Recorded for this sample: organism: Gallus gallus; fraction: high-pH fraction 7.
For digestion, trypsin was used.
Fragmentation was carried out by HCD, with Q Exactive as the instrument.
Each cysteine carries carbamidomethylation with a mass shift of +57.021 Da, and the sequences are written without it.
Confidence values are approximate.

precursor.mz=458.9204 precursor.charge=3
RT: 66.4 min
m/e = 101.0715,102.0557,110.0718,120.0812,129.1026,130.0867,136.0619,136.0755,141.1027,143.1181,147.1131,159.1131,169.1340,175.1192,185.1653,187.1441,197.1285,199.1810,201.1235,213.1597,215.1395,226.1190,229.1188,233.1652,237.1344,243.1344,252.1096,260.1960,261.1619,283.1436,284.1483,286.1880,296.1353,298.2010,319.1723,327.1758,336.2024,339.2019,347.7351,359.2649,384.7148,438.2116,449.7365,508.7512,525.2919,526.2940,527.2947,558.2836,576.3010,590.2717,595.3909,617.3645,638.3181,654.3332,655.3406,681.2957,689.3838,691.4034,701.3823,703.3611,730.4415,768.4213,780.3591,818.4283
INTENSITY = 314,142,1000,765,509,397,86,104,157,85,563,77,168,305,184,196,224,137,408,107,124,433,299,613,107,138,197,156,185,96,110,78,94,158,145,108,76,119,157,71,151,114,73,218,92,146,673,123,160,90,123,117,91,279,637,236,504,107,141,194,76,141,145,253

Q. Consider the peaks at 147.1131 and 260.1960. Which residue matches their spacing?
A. Observed 113.0829, residue mass 113.0841, matched to leucine or isoleucine (L/I).

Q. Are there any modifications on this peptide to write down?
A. No, none to report.

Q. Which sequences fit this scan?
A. HNSVQDVHVVLK
Match probability: 0.99

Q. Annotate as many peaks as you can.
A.
- 101.0715: imm. Q
- 110.0718: imm. H
- 129.1026: y1-H2O
- 130.0867: y1-NH3
- 147.1131: y1
- 252.1096: b2
- 260.1960: y2
- 298.2010: y5²⁺
- 336.2024: VHV internal
- 347.7351: y6²⁺
- 359.2649: y3
- 438.2116: b4
- 508.7512: b9²⁺
- 558.2836: b10²⁺
- 595.3909: y5
- 681.2957: b6
- 780.3591: b7

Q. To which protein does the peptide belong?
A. NSFL1 cofactor p47 (NSFL1C, Q5ZK10, Gallus gallus), residues 173 to 184.

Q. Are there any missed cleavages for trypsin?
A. No site was missed.

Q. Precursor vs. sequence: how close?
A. theoretical_mz=458.9211; error=-1.6 ppm.

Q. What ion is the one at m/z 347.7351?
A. m/z 347.7351: y6²⁺, the last 6 residues (VHVVLK), charge 2+.